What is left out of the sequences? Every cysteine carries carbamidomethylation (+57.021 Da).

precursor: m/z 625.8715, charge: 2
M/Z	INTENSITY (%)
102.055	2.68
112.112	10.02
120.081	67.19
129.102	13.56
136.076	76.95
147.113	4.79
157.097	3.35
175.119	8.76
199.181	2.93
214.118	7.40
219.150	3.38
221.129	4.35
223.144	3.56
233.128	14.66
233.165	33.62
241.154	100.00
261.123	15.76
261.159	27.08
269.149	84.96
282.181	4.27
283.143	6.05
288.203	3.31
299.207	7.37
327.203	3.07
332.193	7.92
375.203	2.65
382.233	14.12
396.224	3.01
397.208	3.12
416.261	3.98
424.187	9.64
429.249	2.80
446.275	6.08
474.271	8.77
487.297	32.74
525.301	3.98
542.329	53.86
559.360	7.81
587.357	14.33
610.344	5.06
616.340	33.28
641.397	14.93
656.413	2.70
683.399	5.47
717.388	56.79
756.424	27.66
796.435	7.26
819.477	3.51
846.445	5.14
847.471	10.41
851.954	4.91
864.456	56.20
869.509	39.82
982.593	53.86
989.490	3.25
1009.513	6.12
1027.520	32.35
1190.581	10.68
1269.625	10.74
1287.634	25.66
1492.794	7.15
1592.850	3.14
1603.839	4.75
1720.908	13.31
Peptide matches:
1. (+26)-EIIIDVPLANK - probable
PTMs: an acetaldehyde adduct on the N-terminus
Monoisotopic mass: 1249.7282 Da
Matched intensity: 41%
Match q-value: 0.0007
Precursor neutral mass: 1249.728 Da
Order not fixed by the main ion series: E1-I2, P7-L8
Interpreted peaks:
147.113: y1
261.159: y2
332.193: y3
542.329: y5
641.397: y6
756.424: y7
869.509: y8
982.593: y9
269.149: b2
382.233: b3
610.344: b5
129.102: y1-H2O
525.301: y5-NH3
241.154: a2
282.181: internal PLA
396.224: internal PLAN
102.055: E immonium

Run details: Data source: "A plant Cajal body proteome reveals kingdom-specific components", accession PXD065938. Material from Nicotiana benthamiana was analysed. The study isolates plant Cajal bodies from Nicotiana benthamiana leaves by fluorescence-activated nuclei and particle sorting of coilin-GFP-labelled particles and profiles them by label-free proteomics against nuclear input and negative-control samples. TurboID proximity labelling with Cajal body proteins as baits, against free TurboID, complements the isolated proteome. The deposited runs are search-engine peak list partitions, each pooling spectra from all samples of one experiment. Sample conditions: material: leaf nuclear fractions and isolated Cajal bodies; extract: fluorescence-activated sorted nuclei and particles, crosslink reversed; method: label-free, Orbitrap Exploris 480, top20 HCD; pooled peak list. Digest: trypsin. Fragment peaks have been charge-reduced to 1+ wherever their charge could be determined.